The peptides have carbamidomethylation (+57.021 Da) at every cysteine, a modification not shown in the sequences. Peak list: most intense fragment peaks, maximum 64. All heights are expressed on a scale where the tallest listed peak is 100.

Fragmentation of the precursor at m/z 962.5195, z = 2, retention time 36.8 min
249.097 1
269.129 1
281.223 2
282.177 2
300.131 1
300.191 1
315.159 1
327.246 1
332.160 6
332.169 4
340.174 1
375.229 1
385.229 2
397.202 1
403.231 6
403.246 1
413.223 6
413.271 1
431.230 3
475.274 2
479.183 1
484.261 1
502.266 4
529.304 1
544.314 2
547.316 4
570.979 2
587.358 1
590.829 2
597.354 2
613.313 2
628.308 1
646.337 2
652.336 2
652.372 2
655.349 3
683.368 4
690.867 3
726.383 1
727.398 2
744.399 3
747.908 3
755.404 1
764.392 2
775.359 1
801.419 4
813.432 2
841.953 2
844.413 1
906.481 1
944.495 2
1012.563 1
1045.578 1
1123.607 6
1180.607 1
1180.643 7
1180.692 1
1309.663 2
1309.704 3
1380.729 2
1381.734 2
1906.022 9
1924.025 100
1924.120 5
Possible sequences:
1. LMSVLAEGPLTQHTAVTR, 0.90
Chemical formula: C83H142N24O26S
Share of listed intensity explained: 65%
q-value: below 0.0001
Source protein: MarR-family transcriptional regulator (CCNA_02270, A0A0H3C9E7)
Position in protein: 58-75
Taxon: Caulobacter vibrioides
Peak annotations:
300.19 SVL internal
332.16 b3
375.23 y3
413.22 b4-H2O
431.23 b4
529.30 y5-H2O
544.31 b5
547.32 y5
590.83 y11²⁺
597.35 b6-H2O
646.34 y12-H2O²⁺
655.35 y12²⁺
690.87 y13²⁺
726.38 b7-H2O
744.40 b7
801.42 b8
1123.61 y10
1180.64 y11
1309.70 y12
1380.73 y13
1381.73 y13 isotope
1924.03 precursor

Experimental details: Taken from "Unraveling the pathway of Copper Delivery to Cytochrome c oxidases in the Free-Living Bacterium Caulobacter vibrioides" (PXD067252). The sample analysed here came from Caulobacter vibrioides NA1000. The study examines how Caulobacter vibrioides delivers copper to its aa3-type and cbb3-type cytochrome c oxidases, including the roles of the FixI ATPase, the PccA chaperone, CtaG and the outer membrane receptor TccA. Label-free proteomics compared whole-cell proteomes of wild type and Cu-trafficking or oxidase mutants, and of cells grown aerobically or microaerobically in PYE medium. Sample details: strain: NA1000; material: whole cells. Proteins were subjected to digestion with trypsin. Instrument for these spectra: timsTOF Pro.